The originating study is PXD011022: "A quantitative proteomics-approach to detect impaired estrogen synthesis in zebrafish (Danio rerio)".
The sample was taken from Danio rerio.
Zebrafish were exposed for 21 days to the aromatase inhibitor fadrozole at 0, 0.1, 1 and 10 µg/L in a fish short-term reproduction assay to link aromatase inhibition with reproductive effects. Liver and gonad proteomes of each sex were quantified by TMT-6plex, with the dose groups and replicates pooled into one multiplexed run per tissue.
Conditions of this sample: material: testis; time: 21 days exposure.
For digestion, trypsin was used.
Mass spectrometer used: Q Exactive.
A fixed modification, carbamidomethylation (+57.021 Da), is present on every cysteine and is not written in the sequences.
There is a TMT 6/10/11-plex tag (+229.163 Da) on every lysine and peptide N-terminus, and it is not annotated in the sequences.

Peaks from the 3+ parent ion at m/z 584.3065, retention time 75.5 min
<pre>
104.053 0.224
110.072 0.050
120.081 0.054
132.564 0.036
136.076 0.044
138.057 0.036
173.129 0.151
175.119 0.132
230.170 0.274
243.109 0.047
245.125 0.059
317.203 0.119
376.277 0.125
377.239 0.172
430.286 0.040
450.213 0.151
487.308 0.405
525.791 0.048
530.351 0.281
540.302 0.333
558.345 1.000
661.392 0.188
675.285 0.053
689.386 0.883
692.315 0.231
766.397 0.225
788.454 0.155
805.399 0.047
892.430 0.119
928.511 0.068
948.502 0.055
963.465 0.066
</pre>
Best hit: SIGAMVASLNQGMSR
Reliability: firm, 99%
Modifications: only the fixed ones
Formula: C69[13C]4H128N21[15N]O23S2
Bond coverage: 11 of 14
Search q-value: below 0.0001
Protein: Piwi-like protein 1 (piwil1, Q8UVX0)
Species: Danio rerio
Observed mass: 1749.898 Da
Interpreted peaks: b4 (558.345), b5 (689.386), b3 (487.308), a4 (530.351), whole tag (230.170), y6 (692.315), immonium M (104.053), a5 (661.392), b6 (788.454), y4 (450.213), y1 (175.119), b1 (317.203), y8 (892.430), b8-H2O (928.511), y9 (963.465), y2-NH3 (245.125), y6-NH3 (675.285), internal NQ (243.109), y7 (805.399), b2 (430.286)